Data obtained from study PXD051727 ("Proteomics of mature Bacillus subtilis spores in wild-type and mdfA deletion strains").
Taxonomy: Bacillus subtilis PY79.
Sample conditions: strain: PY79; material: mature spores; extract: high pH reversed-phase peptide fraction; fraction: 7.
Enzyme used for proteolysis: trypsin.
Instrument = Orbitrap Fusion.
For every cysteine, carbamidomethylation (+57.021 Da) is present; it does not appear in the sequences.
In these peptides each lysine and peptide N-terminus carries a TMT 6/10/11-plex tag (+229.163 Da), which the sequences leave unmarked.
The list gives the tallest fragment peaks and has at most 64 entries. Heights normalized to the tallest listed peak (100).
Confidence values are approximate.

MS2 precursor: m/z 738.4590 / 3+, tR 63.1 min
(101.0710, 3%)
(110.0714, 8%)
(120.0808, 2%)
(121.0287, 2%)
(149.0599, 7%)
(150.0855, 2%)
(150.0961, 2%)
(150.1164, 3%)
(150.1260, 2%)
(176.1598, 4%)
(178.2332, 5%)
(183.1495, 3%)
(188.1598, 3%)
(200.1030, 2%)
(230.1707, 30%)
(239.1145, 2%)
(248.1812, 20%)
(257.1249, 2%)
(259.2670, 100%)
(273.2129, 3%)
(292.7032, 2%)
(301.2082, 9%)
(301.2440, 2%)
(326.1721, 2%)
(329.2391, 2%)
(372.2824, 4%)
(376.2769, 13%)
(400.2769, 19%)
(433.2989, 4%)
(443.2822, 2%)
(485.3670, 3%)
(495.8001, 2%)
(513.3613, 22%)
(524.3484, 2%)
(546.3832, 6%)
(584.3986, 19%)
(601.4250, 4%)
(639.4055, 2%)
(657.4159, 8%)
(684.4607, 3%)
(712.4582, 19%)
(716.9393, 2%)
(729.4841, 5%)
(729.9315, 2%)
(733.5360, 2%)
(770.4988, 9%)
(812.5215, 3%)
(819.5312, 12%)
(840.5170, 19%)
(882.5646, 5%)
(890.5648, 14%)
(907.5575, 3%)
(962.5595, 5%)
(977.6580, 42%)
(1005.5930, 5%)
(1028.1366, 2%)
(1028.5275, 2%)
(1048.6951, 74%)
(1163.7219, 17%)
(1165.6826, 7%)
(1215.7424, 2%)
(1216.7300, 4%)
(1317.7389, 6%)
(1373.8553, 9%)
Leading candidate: AVIAQQPIN(deam)APFKK
Match confidence: 0.99
Mods: deamidation on N9
Formula: C95[13C]12H176N21[15N]3O25
Precursor error: -0.0 ppm
Intensity explained: 55%
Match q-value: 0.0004
Explained peaks:
immonium Q	101.0710
immonium F	120.0808
internal AQ	200.1030
tag ion	230.1707
internal QQ	257.1249
a1	273.2129
b1	301.2082
internal PIN(deam)	326.1721
a2	372.2824
y1	376.2769
b2	400.2769
a3	485.3670
b3	513.3613
b4	584.3986
a5	684.4607
b5	712.4582
y2	733.5360
a6	812.5215
b6	840.5170
y12(2+)	907.5575
y4	977.6580
y5	1048.6951
y6	1163.7219
b9	1165.6826
y8	1373.8553